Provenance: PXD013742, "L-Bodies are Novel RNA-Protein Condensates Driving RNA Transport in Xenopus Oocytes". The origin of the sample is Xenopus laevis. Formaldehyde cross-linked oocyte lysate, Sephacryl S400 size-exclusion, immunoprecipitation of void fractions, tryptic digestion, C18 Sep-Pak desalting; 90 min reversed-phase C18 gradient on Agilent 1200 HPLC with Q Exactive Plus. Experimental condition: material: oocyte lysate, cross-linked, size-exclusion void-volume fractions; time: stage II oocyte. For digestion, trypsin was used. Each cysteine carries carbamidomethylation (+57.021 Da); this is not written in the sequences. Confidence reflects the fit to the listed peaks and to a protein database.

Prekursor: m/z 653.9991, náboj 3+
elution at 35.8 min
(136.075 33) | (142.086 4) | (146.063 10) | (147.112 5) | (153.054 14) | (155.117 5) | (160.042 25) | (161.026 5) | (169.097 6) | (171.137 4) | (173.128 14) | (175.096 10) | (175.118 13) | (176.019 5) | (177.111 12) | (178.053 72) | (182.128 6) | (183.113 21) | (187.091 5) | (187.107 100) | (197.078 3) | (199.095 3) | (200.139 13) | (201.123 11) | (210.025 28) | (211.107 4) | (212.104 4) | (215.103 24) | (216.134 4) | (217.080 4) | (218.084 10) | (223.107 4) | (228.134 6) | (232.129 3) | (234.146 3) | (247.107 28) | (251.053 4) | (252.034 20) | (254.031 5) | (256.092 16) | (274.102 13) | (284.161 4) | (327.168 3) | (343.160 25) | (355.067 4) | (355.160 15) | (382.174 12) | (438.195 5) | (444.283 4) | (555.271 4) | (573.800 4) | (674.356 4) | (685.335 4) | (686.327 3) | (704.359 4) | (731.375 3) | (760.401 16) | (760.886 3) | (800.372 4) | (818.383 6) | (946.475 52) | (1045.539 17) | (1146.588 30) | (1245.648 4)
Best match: DVQVGDTVTVGECRPLSK
Estimated confidence: near certain
PTMs: only the fixed ones
Theoretical neutral mass: 1958.9731 Da
Explained intensity: 39%
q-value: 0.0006
Stretches of unproven order: D1-V2, V4-G5, D6-T7, G11-E12, C13-R14, P15-L16
Fragment assignments:
147.112 y1
187.107 a2
215.103 b2
216.134 y2-H2O
234.146 y2
256.092 int. GDT-H2O
274.102 int. GDT
343.160 b3
444.283 y4
573.800 y10²⁺
731.375 y13²⁺
760.401 y6
946.475 y8
1045.539 y9
1146.588 y10
1245.648 y11